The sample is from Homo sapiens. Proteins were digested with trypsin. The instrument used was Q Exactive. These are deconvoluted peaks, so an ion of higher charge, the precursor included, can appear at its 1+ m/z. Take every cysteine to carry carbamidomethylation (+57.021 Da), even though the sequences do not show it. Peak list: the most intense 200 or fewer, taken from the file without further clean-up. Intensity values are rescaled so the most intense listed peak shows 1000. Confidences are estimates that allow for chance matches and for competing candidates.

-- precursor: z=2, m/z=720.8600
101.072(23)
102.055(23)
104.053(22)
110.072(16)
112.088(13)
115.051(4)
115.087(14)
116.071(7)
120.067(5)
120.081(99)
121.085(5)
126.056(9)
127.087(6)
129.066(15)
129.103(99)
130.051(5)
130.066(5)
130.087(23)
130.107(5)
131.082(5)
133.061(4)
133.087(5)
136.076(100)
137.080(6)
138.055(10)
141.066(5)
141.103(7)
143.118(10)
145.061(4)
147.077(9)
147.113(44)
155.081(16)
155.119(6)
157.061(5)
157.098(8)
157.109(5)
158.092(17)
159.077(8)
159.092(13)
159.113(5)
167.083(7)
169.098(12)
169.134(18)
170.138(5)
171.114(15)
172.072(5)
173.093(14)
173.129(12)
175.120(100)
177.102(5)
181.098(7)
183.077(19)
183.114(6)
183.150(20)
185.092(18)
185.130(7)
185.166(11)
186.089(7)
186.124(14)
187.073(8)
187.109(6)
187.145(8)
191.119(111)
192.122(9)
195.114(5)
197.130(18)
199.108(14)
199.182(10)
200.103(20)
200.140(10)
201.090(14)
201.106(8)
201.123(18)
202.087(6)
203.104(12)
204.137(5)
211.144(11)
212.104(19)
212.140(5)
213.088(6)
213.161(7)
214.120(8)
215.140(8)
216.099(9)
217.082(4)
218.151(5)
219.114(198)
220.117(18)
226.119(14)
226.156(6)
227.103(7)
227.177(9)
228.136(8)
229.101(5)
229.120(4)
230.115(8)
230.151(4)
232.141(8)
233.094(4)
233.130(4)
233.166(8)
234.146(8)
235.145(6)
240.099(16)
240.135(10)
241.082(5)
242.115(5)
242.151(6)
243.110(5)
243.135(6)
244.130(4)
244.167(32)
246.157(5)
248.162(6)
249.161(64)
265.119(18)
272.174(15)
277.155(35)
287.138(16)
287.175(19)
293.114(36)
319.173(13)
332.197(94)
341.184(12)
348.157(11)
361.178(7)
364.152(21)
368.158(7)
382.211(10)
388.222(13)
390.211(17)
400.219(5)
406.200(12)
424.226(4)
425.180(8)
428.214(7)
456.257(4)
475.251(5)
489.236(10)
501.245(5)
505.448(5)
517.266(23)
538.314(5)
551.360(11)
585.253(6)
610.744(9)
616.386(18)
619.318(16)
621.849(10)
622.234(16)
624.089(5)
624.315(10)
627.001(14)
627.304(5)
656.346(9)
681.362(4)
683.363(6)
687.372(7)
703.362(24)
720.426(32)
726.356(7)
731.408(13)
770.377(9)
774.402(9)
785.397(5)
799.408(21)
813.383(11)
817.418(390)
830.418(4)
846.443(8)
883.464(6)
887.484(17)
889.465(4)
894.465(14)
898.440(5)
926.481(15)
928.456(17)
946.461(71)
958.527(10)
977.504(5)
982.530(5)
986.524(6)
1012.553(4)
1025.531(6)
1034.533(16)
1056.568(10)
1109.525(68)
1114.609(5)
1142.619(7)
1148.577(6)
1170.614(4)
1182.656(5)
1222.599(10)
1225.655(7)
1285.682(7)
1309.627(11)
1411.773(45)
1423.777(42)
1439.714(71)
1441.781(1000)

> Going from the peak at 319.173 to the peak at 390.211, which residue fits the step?
The spacing comes out at 71.038. That corresponds to alanine (A), residue mass 71.037.

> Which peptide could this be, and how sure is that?
AFLYEPTTQASGR
Estimated confidence: firm, 99%

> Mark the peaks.
817.418  y8
219.114  b2
191.119  a2
136.076  imm(Y)
175.120  y1
120.081  imm(F)
332.197  b3
946.461  y9
1109.525  y10
101.072  imm(Q)
102.055  imm(E)
799.408  y8-H2O
220.117  b2 13C
390.211  y4
158.092  y1-NH3
928.456  y9-H2O
287.138  int(QAS)
619.318  y6
112.088  imm(R-NH3)
319.173  y3
406.200  int(LYE)
1222.599  y11
192.122  a2 13C
216.099  int(ASG)
232.141  y2
428.214  int(PTTQ)
137.080  imm(Y) 13C
121.085  imm(F) 13C
157.109  y1-H2O
501.245  y5-NH3
424.226  int(FLY)